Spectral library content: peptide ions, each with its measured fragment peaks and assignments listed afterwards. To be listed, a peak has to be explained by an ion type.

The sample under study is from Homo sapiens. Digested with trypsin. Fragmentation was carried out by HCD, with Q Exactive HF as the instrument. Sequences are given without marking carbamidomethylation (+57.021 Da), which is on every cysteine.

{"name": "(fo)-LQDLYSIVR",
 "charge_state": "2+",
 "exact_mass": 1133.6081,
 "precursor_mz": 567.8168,
 "mz_values": [86.097, 637.368, 385.173, 865.485, 270.146, 474.308, 175.119, 101.072, 142.086, 750.459, 244.094, 367.160, 114.092, 84.045, 274.187, 136.076, 201.124, 242.151, 368.151, 257.161, 252.136],
 "intensity_values": [999, 795, 449, 445, 427, 399, 308, 231, 218, 202, 181, 171, 128, 114, 106, 98, 87, 84, 78, 73, 65],
 "ann": ["Imm-L/I", "y5", "b3", "y7", "b2", "y4", "y1", "Imm-Q", "b1", "y6", "int QD", "b3-H2O", "a1", "Imm-Q-NH3", "y2", "Imm-Y", "int SI", "a2", "b3-NH3", "y2-NH3", "b2-H2O"]}
P(correct): 85%